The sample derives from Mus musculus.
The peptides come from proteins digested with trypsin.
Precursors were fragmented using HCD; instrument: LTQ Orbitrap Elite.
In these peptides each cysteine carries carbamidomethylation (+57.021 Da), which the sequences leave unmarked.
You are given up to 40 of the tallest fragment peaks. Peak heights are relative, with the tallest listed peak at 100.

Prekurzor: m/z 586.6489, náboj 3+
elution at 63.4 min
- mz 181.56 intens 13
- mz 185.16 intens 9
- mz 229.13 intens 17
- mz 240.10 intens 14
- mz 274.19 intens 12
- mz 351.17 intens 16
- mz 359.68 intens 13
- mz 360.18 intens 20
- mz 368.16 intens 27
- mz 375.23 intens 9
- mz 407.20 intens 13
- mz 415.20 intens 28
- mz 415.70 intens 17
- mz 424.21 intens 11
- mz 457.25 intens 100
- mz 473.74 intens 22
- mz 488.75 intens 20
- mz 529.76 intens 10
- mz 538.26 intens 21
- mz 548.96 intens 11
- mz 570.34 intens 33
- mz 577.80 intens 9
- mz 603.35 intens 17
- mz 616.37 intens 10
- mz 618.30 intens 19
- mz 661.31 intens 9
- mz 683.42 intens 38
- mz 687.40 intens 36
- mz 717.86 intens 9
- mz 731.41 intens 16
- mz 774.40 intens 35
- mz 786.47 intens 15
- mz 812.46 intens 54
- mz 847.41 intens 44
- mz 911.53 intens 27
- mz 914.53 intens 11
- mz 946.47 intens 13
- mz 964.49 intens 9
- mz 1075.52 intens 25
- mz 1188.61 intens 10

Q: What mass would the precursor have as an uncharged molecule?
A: That works out to 1756.925 Da: (m/z − 1.00728) × 3.

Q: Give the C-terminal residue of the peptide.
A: The residue is arginine (R).

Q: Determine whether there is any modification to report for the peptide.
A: No, there is none to report.

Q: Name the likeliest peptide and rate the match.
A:
- RYSPNTQVEILPQGR (very strong, 99%)

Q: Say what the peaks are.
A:
- y4+, 457.25
- y4++, 229.13
- y5+, 570.34
- y6+, 683.42
- y7+, 812.46
- y8+, 911.53
- b3+, 407.20
- b5+, 618.30
- b6++, 360.18
- b7+, 847.41
- b7++, 424.21
- b8+, 946.47
- b8++, 473.74
- b9+, 1075.52
- b9++, 538.26
- b10+, 1188.61
- b6-H2O++, 351.17
- b7-H2O++, 415.20

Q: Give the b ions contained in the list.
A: b3, b5, b6, b7, b8, b9 and b10.